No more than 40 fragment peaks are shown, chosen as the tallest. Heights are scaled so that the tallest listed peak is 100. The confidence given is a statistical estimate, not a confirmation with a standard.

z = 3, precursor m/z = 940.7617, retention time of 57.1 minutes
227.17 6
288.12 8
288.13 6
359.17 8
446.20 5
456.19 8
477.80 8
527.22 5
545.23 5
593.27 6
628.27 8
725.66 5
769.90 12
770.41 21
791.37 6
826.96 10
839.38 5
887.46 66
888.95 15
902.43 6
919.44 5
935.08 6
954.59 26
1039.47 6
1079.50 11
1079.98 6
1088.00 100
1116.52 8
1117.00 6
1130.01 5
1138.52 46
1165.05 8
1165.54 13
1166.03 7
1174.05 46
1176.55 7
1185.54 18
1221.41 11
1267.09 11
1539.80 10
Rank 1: GETWATPNC[+57.0215]SEATC[+57.0215]EGN[+0.9840]NVISLRPR
Estimated confidence: highly likely, 85%
Not ruled out: none close
Modified residues: carbamidomethylation on C9, carbamidomethylation on C14 and deamidation on N17
Formula: C115H182N36O43S2
Calculated mass: 2819.2603 Da
From protein: Mucin-5AC (MUC5AC, P98088)
Residues: 4862-4886
Taxon: Homo sapiens
Order taken from the database: G1-T3, N8-C9, S10-N17, N18-R25
Identified fragments: 954.59 is y8, 477.80 is y8^2, 902.43 is y16^2, 1039.47 is y18^2, 1088.00 is y19^2, 1138.52 is y20^2, 1174.05 is y21^2, 1267.09 is y22^2, 288.12 is b3, 545.23 is b5, 1079.50 is y19-NH3^2, 1130.01 is y20-NH3^2, 1165.05 is y21-H2O^2, 1165.54 is y21-NH3^2, 456.19 is b4-H2O, 527.22 is b5-H2O, 628.27 is b6-H2O, 839.38 is b8-H2O, 935.08 is parent-NH3^3, 359.17 is TWA internal

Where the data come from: The origin of the sample is Homo sapiens. Sample conditions: material: lung tissue; clinical group: lung adenocarcinoma tumor; method: nanoLC-MS/MS, Q Exactive Plus, data-dependent, label-free. The peptides come from proteins digested with trypsin. Fragmentation was carried out by HCD.